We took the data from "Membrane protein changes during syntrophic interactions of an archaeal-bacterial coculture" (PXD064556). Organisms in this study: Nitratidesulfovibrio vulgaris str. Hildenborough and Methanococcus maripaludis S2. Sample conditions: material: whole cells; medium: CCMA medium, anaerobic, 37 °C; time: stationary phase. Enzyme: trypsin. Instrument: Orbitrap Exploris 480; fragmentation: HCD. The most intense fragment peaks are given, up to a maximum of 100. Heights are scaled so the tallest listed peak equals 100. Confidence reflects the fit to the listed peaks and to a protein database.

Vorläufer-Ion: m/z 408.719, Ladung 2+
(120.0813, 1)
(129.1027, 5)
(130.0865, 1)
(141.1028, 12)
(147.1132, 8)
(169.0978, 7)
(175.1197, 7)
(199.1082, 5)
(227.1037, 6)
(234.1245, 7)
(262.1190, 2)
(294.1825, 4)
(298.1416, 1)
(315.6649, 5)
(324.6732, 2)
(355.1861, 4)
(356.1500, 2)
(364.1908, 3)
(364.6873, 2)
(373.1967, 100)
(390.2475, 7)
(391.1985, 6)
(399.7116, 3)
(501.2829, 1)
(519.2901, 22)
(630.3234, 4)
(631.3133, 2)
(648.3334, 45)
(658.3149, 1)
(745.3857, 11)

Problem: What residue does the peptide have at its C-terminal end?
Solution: Arginine [R].

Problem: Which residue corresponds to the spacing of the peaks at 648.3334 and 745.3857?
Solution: Spacing 97.0523 -> proline (P), residue mass 97.0528.

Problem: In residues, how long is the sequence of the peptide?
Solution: Peptide length = 7 residues.

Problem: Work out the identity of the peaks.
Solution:
  175.1197 y1
  390.2475 y3
  519.2901 y4
  648.3334 y5
  324.6732 y5++
  745.3857 y6
  373.1967 y6++
  169.0978 b2
  298.1416 b3
  501.2829 y4-H2O
  630.3234 y5-H2O
  631.3133 y5-NH3
  315.6649 y5-H2O++
  364.1908 y6-H2O++
  364.6873 y6-NH3++
  141.1028 a2
  399.7116 precursor-H2O++
  199.1082 PE-CO internal
  227.1037 PE internal

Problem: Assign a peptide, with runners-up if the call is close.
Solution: APEESKR
Confidence: 99%
Competing matches: none in contention

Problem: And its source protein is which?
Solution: Pyruvate:ferredoxin oxidoreductase (poR, Q726T1, Nitratidesulfovibrio vulgaris), residues 1142 to 1148.

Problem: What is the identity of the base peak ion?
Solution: m/z 373.1967 represents y6++, namely the last 6 residues (PEESKR), charge 2+.

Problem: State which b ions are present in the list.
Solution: b2 and b3.

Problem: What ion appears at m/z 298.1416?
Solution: m/z 298.1416 = b3; the first 3 residues (APE), charge 1+.